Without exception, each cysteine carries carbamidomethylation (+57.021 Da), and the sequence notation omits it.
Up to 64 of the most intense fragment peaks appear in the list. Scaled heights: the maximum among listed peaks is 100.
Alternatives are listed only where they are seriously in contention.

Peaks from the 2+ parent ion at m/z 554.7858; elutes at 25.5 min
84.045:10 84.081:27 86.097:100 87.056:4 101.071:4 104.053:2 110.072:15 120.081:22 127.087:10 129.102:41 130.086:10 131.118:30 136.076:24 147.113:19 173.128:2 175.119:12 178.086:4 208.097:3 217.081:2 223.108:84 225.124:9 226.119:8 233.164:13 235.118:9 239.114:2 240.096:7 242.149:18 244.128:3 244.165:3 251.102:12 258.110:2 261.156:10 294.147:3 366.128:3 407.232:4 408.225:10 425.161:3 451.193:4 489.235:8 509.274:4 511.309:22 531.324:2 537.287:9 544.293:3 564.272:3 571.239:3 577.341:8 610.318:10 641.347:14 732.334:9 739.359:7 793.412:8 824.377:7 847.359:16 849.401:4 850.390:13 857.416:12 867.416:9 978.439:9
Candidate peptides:
  LQQETTFNK [0.99]
Mods: none
Calculated mass: 1107.5560 Da
Mass error: +0.9 ppm
Cleavages seen: 7 of 8
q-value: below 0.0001
Protein: Sema domain-containing protein (DPMN_000298, A0A9D4MFJ9)
Residues: 1802-1810
Organism: Dreissena polymorpha
Precursor neutral mass: 1107.557 Da
Peak identities: immonium L/I (86.097); y1-H2O (129.102); immonium K-NH3 (84.081); immonium F (120.081); y1 (147.113); b2 (242.149); y7-NH3 (850.390); y2 (261.156); y1-NH3 (130.086); y5 (610.318); y3 (408.225); immonium E-H2O (84.045); y8-NH3 (978.439); b2-NH3 (225.124); y7 (867.416); y8-H2O^2 (489.235); y6 (739.359); immonium Q (101.071); y4 (509.274); immonium N (87.056); y7-H2O (849.401); y2-NH3 (244.128)

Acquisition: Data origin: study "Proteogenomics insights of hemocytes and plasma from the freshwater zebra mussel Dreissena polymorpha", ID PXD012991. This one is from Dreissena polymorpha. Proteolysis: trypsin. Measured on Q Exactive.